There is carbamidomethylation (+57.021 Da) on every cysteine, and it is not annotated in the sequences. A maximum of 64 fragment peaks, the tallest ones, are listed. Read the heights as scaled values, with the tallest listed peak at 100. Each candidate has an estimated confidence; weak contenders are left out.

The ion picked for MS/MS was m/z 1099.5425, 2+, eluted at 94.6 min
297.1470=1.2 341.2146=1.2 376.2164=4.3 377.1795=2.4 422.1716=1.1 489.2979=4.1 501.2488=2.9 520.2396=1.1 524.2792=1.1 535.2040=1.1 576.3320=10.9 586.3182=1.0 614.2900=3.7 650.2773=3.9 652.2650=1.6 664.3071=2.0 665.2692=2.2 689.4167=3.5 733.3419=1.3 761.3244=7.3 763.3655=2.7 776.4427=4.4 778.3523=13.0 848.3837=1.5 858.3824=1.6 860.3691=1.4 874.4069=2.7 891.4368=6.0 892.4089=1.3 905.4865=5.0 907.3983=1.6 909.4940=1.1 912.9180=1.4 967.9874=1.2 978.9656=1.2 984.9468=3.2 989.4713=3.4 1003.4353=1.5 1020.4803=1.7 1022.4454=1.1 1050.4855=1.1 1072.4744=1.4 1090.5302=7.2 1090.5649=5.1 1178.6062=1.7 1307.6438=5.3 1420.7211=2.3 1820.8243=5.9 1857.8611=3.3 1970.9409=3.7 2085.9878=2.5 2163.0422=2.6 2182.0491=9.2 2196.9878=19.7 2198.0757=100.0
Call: INLCNYIESWESLSLTQK
Confidence: firm
Molecular formula: C97H152N24O32S
Matched intensity: 68%
Precursor neutral mass: 2197.070 Da
Explained peaks:
mz,ion
376.22,y3
489.30,y4
576.33,y5
689.42,y6
776.44,y7
905.49,y8
1178.61,y10
1307.64,y11
1420.72,y12
1857.86,y15
1970.94,y16
341.21,b3
501.25,b4
778.35,b6
891.44,b7
1020.48,b8
761.32,b6-NH3
874.41,b7-NH3
1003.44,b8-NH3
1090.53,p-H2O++
2198.08,p
520.24,internal NYIE
Another precursor seems to contribute: TQFPESWLWEEIDLCDK, 2+, precursor 1098.50. Ions: b3 377.18, y3 422.17, y5 650.28, y6 763.37, y7 892.41, b8 989.47

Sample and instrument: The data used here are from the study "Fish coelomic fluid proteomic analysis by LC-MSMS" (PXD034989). Enzyme: trypsin. Spectra from timsTOF Pro.